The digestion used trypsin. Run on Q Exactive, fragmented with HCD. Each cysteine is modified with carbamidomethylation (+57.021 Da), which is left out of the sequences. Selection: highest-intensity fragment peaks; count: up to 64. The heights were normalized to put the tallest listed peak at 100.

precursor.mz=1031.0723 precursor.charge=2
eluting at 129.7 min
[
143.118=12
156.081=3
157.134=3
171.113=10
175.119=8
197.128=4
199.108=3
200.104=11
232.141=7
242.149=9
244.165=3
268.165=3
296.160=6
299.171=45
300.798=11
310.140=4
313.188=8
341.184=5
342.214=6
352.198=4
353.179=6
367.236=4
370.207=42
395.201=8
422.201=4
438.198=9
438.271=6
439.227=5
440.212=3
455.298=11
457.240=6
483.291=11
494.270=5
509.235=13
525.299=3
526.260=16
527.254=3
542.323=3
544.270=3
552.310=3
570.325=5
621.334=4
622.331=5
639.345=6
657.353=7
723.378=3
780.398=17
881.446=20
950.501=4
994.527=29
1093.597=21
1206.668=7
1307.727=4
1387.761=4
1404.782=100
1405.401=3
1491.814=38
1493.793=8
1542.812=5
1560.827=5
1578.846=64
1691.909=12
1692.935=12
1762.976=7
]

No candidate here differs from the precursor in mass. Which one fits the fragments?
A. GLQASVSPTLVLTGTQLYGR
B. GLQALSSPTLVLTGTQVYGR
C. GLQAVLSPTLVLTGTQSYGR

B (GLQALSSPTLVLTGTQVYGR).

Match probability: 0.99
Labelled peaks: 175.119 is y1, 232.141 is y2, 395.201 is y3, 494.270 is y4, 622.331 is y5, 723.378 is y6, 780.398 is y7, 881.446 is y8, 994.527 is y9, 1093.597 is y10, 1206.668 is y11, 1307.727 is y12, 1404.782 is y13, 1491.814 is y14, 1578.846 is y15, 1762.976 is y17, 171.113 is b2, 299.171 is b3, 370.207 is b4, 483.291 is b5, 570.325 is b6, 657.353 is b7, 1387.761 is y13-NH3, 1560.827 is y15-H2O, 352.198 is b4-H2O, 353.179 is b4-NH3, 552.310 is b6-H2O, 639.345 is b7-H2O, 143.118 is a2, 342.214 is a4, 455.298 is a5, 199.108 is PT internal, 200.104 is QA internal, 242.149 is LQ internal, 313.188 is LQA internal